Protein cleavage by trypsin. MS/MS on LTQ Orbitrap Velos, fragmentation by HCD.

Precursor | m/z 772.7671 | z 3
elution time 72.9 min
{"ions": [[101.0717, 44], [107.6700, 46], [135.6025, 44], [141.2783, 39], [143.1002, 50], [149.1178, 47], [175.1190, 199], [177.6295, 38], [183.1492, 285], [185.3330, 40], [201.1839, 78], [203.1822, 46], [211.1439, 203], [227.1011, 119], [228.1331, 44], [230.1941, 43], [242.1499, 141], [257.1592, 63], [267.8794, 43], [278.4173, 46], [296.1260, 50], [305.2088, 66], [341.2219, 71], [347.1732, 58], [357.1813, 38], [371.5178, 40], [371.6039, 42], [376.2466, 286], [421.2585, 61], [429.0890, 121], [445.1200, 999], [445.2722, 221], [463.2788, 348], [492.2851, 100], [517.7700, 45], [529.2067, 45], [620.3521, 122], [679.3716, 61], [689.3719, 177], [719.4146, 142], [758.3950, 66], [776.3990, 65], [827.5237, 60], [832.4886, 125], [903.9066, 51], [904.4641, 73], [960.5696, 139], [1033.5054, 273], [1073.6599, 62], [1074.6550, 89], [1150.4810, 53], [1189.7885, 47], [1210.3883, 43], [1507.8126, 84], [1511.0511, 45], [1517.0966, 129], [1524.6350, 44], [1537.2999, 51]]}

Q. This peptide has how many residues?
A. It has 18 residues.

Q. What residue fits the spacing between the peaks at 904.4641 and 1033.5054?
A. Difference 129.0413, in line with glutamate (E) (residue mass 129.0426).

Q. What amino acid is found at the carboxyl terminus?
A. The residue is arginine (R).

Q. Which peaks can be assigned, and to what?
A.
175.1190 → y1 +R
421.2585 → y3 +FV
492.2851 → y4 +A
620.3521 → y5 +Q
719.4146 → y6 +V
832.4886 → y7 +L
960.5696 → y8 +Q
1073.6599 → y9 +I
376.2466 → b1 +[+304.2054]-A
463.2788 → b2 +S
689.3719 → b4 +PE
776.3990 → b5 +S
904.4641 → b6 +Q
1033.5054 → b7 +E
257.1592 → y2-NH3
445.2722 → b2-H2O
758.3950 → b5-H2O
183.1492 → internal PL-CO
211.1439 → internal PL
227.1011 → internal PE
228.1331 → internal VQ
242.1499 → internal IQ
341.2219 → internal QLV
347.1732 → internal QAF
101.0717 → Q immonium
305.2088 → whole tag

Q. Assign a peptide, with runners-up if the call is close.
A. [+304.2054]-ASPESQEPLIQLVQAFVR, 99%